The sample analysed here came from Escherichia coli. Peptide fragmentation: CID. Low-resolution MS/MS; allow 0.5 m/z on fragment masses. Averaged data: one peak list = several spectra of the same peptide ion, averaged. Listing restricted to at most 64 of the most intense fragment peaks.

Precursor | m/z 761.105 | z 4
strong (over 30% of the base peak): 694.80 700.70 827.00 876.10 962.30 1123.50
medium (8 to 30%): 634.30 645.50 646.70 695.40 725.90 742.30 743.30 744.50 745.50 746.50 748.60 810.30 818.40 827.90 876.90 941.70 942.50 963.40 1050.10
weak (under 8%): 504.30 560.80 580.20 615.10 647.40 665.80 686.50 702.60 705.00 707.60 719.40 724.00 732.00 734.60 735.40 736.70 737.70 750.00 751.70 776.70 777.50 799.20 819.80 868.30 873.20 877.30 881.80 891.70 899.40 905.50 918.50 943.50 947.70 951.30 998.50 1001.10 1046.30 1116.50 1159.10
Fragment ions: 647.40 (y5), 810.30 (y6 +Y), 827.00 (y14^2), 998.50 (y17^2 +IMV), 748.60 (y19^3 +SC(cam)), 1046.30 (b10), 695.40 (b13^2 +IMV), 876.10 (b16^2 +TYP), 1116.50 (b21^2)
Putative peptide: AEQAGDNLSC(cam)IMVTYPSTHGVYEETIR
Conf.: 99%
Close rivals: -
Mods: carbamidomethylation on C10
Formula: C129H201N35O46S2
Calculated mass: 3040.3906 Da
Bonds covered: 6 of 26
Protein: Glycine dehydrogenase (decarboxylating) (gcvP, P33195)
Location: 639-665